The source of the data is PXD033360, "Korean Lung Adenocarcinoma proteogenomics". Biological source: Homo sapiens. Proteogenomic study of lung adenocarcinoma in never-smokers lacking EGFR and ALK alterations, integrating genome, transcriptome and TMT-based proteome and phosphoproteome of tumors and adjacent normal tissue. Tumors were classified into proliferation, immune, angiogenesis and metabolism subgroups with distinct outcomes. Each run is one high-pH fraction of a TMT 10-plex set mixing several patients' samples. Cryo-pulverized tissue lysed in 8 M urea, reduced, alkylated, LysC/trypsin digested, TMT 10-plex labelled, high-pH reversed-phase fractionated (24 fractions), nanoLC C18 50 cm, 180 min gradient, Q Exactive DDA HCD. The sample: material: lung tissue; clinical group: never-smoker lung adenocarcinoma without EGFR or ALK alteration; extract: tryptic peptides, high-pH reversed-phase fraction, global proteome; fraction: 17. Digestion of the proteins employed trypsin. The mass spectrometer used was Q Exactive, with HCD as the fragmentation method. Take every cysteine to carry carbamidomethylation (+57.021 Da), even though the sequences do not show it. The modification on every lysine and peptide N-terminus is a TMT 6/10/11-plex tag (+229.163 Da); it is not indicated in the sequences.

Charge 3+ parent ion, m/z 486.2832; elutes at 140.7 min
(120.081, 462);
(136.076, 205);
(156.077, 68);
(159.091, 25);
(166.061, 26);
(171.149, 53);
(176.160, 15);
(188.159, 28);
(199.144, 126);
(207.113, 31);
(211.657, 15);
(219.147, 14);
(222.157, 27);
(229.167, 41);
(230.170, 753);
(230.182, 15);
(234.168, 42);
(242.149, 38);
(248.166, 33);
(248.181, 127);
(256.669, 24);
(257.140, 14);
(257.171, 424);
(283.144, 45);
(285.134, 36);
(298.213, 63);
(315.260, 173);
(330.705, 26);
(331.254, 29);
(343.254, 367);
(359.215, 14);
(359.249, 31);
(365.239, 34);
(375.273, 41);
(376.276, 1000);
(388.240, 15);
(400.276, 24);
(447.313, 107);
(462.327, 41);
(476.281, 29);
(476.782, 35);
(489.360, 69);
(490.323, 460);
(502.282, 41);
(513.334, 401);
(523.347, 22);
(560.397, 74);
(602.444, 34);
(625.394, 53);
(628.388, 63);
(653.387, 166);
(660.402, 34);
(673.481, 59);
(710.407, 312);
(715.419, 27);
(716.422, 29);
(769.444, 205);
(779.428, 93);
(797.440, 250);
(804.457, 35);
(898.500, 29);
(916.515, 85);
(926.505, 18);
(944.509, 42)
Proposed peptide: IFYGSFHK (50%) or LFYGSFHK (50%)
The sequence fits with Ile and with Leu.
Explained peaks (first sequence): [(120.081, "immonium F"), (136.076, "immonium Y"), (230.170, "intact tag"), (257.140, "internal-FH-CO"), (257.171, "y2++"), (285.134, "internal-FH"), (315.260, "a1"), (330.705, "y3++"), (343.254, "b1"), (359.249, "y1-NH3"), (376.276, "y1"), (462.327, "a2"), (490.323, "b2"), (513.334, "y2"), (625.394, "a3"), (653.387, "b3"), (660.402, "y3"), (710.407, "b4"), (769.444, "a5"), (779.428, "b5-H2O"), (797.440, "b5"), (804.457, "y5"), (916.515, "a6"), (926.505, "b6-H2O"), (944.509, "b6")]